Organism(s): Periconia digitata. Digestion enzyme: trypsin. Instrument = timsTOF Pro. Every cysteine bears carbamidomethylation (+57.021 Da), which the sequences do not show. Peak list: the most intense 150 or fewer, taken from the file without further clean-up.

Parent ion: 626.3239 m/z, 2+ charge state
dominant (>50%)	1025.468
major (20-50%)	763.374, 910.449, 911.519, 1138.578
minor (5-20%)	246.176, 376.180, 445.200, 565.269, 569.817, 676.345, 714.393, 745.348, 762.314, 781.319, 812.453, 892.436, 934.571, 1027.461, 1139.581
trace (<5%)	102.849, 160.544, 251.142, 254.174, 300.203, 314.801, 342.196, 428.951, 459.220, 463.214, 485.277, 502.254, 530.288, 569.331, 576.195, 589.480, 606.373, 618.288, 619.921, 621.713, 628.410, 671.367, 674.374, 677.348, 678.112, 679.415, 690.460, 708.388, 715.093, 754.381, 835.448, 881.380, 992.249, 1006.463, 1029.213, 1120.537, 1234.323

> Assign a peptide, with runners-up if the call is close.
- ILDFSISDDVK [very strong, 99%]

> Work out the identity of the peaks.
{"246.176": "y2", "676.345": "y6", "763.374": "y7", "910.449": "y8", "1025.468": "y9", "342.196": "b3", "1006.463": "b9", "892.436": "y8-H2O", "1120.537": "y10-H2O", "671.367": "b6-H2O", "376.180": "internal LDF", "463.214": "internal LDFS", "677.348": "y6+i"}

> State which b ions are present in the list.
b3 and b9.

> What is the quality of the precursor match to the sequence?
The calculated m/z comes out at 626.3270, for an error of -4.9 ppm.